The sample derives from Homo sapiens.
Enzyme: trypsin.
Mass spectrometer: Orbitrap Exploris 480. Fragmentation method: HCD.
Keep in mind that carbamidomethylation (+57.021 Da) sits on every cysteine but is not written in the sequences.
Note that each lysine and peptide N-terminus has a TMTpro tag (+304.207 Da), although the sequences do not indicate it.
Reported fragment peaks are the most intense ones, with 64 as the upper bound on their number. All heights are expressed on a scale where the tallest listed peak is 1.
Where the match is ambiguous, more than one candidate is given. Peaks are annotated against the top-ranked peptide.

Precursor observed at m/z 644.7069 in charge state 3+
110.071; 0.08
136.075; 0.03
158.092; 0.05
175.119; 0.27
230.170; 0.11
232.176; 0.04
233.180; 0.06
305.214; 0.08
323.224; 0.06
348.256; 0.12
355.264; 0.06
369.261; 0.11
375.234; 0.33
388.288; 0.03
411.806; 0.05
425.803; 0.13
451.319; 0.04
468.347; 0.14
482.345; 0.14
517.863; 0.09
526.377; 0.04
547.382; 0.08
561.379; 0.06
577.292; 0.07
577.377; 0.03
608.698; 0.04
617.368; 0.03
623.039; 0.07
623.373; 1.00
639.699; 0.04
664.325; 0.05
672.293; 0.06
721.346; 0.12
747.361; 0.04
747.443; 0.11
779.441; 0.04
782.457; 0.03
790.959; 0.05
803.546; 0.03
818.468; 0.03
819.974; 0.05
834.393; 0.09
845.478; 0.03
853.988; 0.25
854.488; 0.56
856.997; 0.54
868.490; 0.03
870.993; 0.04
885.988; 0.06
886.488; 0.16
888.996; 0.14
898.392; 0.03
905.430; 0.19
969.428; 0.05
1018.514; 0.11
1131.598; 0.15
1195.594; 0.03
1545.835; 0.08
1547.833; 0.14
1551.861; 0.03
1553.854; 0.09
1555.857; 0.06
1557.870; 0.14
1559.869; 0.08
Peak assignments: 175.119 = y1 +R | 375.234 = y3 +SL | 577.292 = y5 +SD | 664.325 = y6 +S | 898.392 = y8 +SM[Oxidation] | 969.428 = y9 +A | 1195.594 = y11 +LI | 369.261 = b1²⁺ +K | 425.803 = b2²⁺ +L | 482.345 = b3²⁺ +I | 517.863 = b4²⁺ +A | 561.379 = b5²⁺ +S | 1557.870 = b9 | 779.441 = b9²⁺ | 158.092 = y1-NH3 | 747.361 = y7-CH4SO | 834.393 = y8-CH4SO | 905.430 = y9-CH4SO | 1018.514 = y10-CH4SO | 1131.598 = y11-CH4SO | 870.993 = b11-NH3²⁺ | 623.373 = precursor-CH4SO³⁺ | 305.214 = cleaved tag
First choice: KLIASM[Oxidation]SSDSLR, probability 99%
PTMs: oxidation on M6
Molecular formula: C70[13C]14H148N18[15N]4O26S
Calculated monoisotopic mass: 1931.1007 Da
Error: -0.9 ppm
Matched intensity: 46%
Bond coverage: 9 of 11
Taxon: Homo sapiens
Residues whose order the peaks leave open: S8-D9, S10-L11